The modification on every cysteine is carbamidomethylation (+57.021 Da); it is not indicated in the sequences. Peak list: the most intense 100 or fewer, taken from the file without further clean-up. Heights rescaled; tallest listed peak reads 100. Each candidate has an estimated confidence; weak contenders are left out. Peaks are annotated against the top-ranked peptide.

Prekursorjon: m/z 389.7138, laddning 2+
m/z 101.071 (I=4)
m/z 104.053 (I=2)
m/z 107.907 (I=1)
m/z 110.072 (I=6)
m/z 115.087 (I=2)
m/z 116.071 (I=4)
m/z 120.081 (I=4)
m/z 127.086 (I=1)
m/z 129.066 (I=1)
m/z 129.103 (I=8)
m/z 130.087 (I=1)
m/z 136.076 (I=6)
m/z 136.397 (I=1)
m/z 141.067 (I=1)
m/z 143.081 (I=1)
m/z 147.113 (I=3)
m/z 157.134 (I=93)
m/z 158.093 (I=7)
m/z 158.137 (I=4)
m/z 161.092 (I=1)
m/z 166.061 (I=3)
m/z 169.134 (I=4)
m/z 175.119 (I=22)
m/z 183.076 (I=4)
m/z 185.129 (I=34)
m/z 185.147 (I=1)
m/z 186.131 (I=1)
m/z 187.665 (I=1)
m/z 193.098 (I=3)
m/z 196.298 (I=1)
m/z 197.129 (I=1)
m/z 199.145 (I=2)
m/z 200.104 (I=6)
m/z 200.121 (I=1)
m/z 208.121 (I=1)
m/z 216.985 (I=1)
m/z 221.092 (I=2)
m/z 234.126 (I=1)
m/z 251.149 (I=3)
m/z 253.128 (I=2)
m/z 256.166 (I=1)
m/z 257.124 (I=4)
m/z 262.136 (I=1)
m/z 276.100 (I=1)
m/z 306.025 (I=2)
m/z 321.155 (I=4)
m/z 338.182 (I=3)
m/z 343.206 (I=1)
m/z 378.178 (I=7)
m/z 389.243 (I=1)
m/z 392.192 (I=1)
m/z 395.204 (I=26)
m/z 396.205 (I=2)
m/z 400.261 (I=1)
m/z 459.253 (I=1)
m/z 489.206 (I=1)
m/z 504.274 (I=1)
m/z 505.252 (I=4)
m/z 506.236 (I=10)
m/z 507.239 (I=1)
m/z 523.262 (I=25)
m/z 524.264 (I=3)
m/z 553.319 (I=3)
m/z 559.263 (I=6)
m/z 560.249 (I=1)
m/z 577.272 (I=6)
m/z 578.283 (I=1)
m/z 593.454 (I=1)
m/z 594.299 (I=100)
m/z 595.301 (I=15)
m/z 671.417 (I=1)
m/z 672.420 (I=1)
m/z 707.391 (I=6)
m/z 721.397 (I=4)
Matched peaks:
- 101.07: imm Q
- 136.08: imm Y
- 157.13: a2
- 158.09: y1-NH3
- 158.14: a2 iso1
- 175.12: y1
- 185.13: b2
- 186.13: b2 iso1
- 193.10: int(GY-CO)
- 200.10: int(AQ)
- 221.09: int(GY)
- 256.17: b3
- 257.12: int(AQG)
- 262.14: y4²⁺
- 321.16: y2-NH3
- 338.18: y2
- 378.18: y3-NH3
- 395.20: y3
- 396.21: y3 iso1
- 505.25: y4-H2O
- 506.24: y4-NH3
- 507.24: y4-NH3 iso1
- 523.26: y4
- 524.26: y4 iso1
- 577.27: y5-NH3
- 594.30: y5
- 595.30: y5 iso1
Interpretation: ALAQGYR
ID confidence: 0.99
PTMs: none
Formula: C34H55N11O10
Calculated monoisotopic mass: 777.4133 Da
Precursor mass error: -0.4 ppm
Source protein: 2-methoxy-6-polyprenyl-1,4-benzoquinol methylase, mitochondrial (COQ5, Q5HYK3)
Observed mass: 777.413 Da
Stretches of unproven order: A1-L2

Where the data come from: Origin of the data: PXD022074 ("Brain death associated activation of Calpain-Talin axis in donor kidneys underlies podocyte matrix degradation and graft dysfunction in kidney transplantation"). The sample was sourced from Homo sapiens. Recorded for this sample: run type: fraction series; material: kidney cortex biopsy, pooled; fraction: gel slice 17. Digestion of the proteins employed trypsin. MS instrument: Q Exactive HF.